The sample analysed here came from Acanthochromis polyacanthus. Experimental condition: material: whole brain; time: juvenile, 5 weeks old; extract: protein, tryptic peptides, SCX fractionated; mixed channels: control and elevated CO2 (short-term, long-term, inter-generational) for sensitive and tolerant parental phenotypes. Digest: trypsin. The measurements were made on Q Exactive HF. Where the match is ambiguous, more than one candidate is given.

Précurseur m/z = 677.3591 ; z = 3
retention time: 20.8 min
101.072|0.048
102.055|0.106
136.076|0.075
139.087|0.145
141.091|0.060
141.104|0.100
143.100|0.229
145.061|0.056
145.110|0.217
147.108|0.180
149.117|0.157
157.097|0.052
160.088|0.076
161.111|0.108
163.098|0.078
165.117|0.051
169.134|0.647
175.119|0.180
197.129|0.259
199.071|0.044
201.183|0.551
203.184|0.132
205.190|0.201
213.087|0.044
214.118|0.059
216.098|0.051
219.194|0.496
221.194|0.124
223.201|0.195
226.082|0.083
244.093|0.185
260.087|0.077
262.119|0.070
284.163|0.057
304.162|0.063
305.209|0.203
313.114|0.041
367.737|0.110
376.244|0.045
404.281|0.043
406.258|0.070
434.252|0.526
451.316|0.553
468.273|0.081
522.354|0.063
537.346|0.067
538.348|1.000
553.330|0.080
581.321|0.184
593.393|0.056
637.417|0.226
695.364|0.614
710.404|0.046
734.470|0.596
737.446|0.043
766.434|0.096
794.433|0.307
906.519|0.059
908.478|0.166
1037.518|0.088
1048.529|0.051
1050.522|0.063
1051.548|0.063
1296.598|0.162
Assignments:
y1: 451.316
y2: 538.348
y3: 637.417
y4: 734.470
y4^2+: 367.737
y6: 906.519
b1: 434.252
b2: 581.321
b3: 695.364
b4: 794.433
b5: 908.478
b6: 1037.518
b9: 1296.598
a1: 406.258
a2: 553.330
a4: 766.434
internal SG: 145.061
internal PV-CO: 169.134
internal PV: 197.129
internal DP: 213.087
internal NV: 214.118
internal NE-CO: 216.098
internal NE-H2O: 226.082
internal NE: 244.093
internal SGD: 260.087
internal FN: 262.119
imm(E): 102.055
whole tag: 305.209
Call: (+304.21)-EFNVNESGDPVSK(+304.21)
P(correct): 0.99
Molecular formula: C74[13C]14H140N22[15N]2O30; Monoisotopic mass: 2029.0578 Da; Error: -1.1 ppm; Intensity explained: 61%; Stretches of unproven order: G8-D9